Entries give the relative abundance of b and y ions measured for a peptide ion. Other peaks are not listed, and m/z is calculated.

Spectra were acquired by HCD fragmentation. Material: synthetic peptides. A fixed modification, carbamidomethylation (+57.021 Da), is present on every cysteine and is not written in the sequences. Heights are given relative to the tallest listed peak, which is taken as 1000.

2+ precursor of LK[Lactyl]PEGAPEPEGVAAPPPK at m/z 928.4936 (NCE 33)
147.1128 = 38 y1, 244.1656 = 107 y2
314.2074 = 311 b2, 341.2183 = 278 y3
438.2711 = 1000 y4, 481.7689 = 34 y10^2+
509.3082 = 74 y5, 580.3453 = 68 y6
594.8166 = 47 y12^2+, 597.3243 = 12 b5
658.8459 = 13 y14^2+, 668.3614 = 68 b6
723.3672 = 30 y15^2+, 736.4352 = 53 y8
771.8936 = 168 y16^2+, 865.4778 = 17 y9
871.9516 = 18 y17^2+, 962.5306 = 272 y10
1091.5731 = 34 y11, 1188.6259 = 615 y12
1259.6631 = 39 y13, 1316.6844 = 106 y14
1445.7271 = 16 y15, 1542.7799 = 251 y16

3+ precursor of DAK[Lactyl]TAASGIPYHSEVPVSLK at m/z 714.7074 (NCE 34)
147.1128 = 441 y1, 187.0713 = 148 b2
260.1969 = 148 y2, 347.2289 = 321 y3
387.1874 = 1000 b3, 488.2351 = 117 b4
498.2797 = 295 y9^2+, 543.3501 = 675 y5
579.8113 = 55 y10^2+, 628.3377 = 843 y11^2+
642.4185 = 117 y6, 684.8797 = 44 y12^2+
686.3306 = 57 b13^2+, 756.9065 = 75 y14^2+
771.4611 = 131 y7, 792.4250 = 132 y15^2+
827.9436 = 128 y16^2+, 858.4931 = 331 y8
878.4674 = 175 y17^2+, 995.5520 = 224 y9
1158.6154 = 108 y10, 1255.6681 = 917 y11

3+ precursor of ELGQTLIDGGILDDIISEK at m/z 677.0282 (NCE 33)
147.1128 = 370 y1, 243.1339 = 167 b2
276.1554 = 92 y2, 363.1874 = 396 y3
410.2083 = 104 y7^2+, 476.2715 = 120 y4
529.2617 = 109 b5, 589.3555 = 105 y5
704.3825 = 205 y6, 819.4094 = 661 y7
932.4935 = 1000 y8, 1274.6475 = 175 y12

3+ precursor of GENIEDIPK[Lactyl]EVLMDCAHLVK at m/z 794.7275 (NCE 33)
147.1128 = 448 y1, 187.0713 = 724 b2
246.1812 = 175 y2, 301.1143 = 1000 b3
359.2653 = 164 y3, 496.3242 = 198 y4
543.7754 = 154 y9^2+

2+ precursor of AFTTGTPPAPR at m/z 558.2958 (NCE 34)
175.1190 = 193 y1, 219.1128 = 284 b2
269.1608 = 159 y5^2+, 272.1717 = 109 y2
320.1605 = 68 b3, 440.2616 = 157 y4
537.3143 = 1000 y5, 638.3621 = 173 y6
695.3835 = 487 y7, 796.4312 = 447 y8
897.4789 = 452 y9

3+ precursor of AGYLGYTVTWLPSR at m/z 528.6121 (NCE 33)
129.0659 = 38 b2, 175.1190 = 190 y1
180.1055 = 82 y3^2+, 262.1510 = 47 y2
292.1292 = 285 b3, 359.2037 = 1000 y3
405.2133 = 73 b4, 462.2347 = 40 b5
472.2878 = 436 y4, 625.2980 = 73 b6
658.3671 = 382 y5, 726.3457 = 29 b7
759.4148 = 428 y6, 858.4832 = 66 y7
959.5309 = 60 y8, 1179.6157 = 30 y10

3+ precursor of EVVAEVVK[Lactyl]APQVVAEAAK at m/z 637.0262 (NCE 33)
147.1128 = 367 y1, 218.1499 = 314 y2
229.1183 = 414 b2, 289.1870 = 69 y3
328.1867 = 133 b3, 399.2238 = 270 b4
418.2296 = 65 y4, 456.7611 = 553 y9^2+
489.2667 = 220 y5, 528.2664 = 247 b5
588.3351 = 252 y6, 627.3348 = 248 b6
687.4036 = 318 y7, 726.4033 = 100 b7
815.4622 = 110 y8, 890.5144 = 91 y17^2+
912.5149 = 1000 y9, 983.5520 = 453 y10
1183.6681 = 112 y11, 1282.7366 = 47 y12